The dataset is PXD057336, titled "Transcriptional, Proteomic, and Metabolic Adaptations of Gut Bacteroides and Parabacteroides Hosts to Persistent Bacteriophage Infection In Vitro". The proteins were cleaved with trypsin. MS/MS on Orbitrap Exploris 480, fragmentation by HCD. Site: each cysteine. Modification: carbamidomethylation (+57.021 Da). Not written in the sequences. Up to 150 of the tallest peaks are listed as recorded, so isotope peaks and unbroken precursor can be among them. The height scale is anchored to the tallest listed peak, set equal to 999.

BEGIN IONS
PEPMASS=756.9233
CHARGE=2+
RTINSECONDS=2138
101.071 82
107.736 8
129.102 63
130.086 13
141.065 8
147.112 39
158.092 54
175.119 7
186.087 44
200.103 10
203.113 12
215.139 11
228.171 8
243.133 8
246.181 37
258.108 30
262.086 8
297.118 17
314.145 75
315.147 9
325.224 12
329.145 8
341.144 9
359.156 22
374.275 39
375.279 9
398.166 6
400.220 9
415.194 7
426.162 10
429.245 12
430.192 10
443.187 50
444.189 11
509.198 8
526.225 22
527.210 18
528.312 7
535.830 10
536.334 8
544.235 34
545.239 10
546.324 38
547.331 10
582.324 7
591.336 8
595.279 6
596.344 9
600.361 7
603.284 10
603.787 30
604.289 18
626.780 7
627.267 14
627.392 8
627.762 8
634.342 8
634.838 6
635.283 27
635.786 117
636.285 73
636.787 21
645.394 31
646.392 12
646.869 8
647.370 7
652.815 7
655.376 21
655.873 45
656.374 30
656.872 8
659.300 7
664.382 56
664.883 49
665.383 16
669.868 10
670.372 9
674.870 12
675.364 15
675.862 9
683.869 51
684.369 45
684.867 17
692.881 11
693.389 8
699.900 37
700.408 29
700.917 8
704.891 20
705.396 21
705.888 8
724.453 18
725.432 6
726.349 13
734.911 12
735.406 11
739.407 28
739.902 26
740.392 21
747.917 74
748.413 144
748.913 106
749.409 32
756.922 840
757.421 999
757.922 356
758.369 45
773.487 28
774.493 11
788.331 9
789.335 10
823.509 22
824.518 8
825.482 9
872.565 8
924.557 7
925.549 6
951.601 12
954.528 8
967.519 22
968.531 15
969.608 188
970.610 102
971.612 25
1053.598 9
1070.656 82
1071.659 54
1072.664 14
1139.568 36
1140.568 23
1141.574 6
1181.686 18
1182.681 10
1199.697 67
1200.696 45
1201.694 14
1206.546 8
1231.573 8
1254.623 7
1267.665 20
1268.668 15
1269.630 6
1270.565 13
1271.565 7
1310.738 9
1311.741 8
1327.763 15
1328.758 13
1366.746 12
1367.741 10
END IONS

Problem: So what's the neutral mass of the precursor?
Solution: 1511.832 Da, where the mass equals 2 times (m/z − 1.00728).

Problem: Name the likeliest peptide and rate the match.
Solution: {"NAQETPVKVGDKVK": "very strong"}

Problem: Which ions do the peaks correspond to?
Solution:
y1 147.112
y2 246.181
y3 374.275
y5 546.324
y6 645.394
y7 773.487
y9 969.608
y10 1070.656
y10^2 535.830
y11 1199.697
y12 1327.763
y12^2 664.382
y13^2 699.900
b2 186.087
b3 314.145
b4 443.187
b5 544.235
b9 967.519
b11 1139.568
b12 1267.665
b13^2 683.869
y1-H2O 129.102
y1-NH3 130.086
y2-H2O 228.171
y5-H2O 528.312
y9-H2O 951.601
y11-H2O 1181.686
y12-NH3 1310.738
y12-H2O^2 655.376
y12-NH3^2 655.873
b3-NH3 297.118
b4-NH3 426.162
b5-H2O 526.225
b5-NH3 527.210
b13-H2O^2 674.870
a2 158.092
a4 415.194
parent-H2O^2 747.917
parent-NH3^2 748.413
parent^2 756.922
int(AQ) 200.103
int(QE) 258.108
int(PVK) 325.224
int(AQE) 329.145
int(QET-H2O) 341.144
int(QET) 359.156
int(KVGD) 400.220
int(AQET) 430.192
Imm-Q 101.071
b3+i 315.147
y3+i 375.279
b4+i 444.189
y10^2+i 536.334
b5+i 545.239
y5+i 547.331
y6+i 646.392
y12-NH3^2+i 656.374
y12-NH3^2+2i 656.872
y12^2+i 664.883
y12^2+2i 665.383
b13^2+i 684.369
b13^2+2i 684.867
y13^2+i 700.408
parent-NH3^2+i 748.913
parent-NH3^2+2i 749.409
parent^2+i 757.421
parent^2+2i 757.922
y7+i 774.493
b9+i 968.531
y9+i 970.610
y9+2i 971.612
y10+i 1071.659
y10+2i 1072.664
b11+i 1140.568
b11+2i 1141.574
y11-H2O+i 1182.681
y11+i 1200.696
y11+2i 1201.694
b12+i 1268.668
y12-NH3+i 1311.741
y12+i 1328.758

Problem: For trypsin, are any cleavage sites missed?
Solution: 2 left uncut: after K8 and K12.

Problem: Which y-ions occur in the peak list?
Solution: y1, y2, y3, y5, y6, y7, y9, y10, y11, y12 and y13.

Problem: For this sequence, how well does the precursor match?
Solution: Computed m/z 756.9227, giving +0.9 ppm error.